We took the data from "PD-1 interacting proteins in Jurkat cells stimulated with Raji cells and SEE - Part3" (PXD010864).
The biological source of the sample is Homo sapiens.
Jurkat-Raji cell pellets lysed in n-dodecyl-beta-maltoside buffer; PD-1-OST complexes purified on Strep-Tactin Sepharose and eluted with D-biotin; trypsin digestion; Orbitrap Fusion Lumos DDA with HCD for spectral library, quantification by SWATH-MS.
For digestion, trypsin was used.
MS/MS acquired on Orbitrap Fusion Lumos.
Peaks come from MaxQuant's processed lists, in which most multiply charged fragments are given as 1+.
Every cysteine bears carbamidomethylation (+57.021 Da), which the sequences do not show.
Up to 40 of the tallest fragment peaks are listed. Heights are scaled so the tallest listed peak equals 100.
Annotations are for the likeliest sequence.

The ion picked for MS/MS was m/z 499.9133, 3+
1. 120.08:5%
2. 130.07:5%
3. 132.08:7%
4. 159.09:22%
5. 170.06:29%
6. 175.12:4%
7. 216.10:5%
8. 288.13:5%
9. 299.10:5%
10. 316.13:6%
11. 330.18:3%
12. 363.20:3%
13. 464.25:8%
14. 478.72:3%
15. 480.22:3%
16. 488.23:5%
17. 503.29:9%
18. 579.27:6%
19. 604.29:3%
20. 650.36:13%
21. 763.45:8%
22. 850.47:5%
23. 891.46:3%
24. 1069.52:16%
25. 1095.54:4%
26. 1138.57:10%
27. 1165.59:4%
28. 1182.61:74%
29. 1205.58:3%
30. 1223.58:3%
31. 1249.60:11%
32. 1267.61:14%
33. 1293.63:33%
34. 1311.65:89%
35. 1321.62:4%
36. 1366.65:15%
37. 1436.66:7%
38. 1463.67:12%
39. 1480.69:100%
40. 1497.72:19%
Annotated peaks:
mz,ion
175.12,y1
363.20,y3
464.25,y4
478.72,y8++
1069.52,y9
1182.61,y10
1311.65,y11
316.13,b2
1165.59,y10-NH3
1293.63,y11-H2O
288.13,a2
1497.72,parent
159.09,imm(W)
Potential peptides:
- WELLQQVDTSTR + a sodium ion in place of a proton (+21.982 Da) (site open): 0.90
Protein: Keratin, type II cytoskeletal 1 (KRT1, P04264)
Protein positions: 212-223
Organism: Homo sapiens
Neutral mass: 1496.718 Da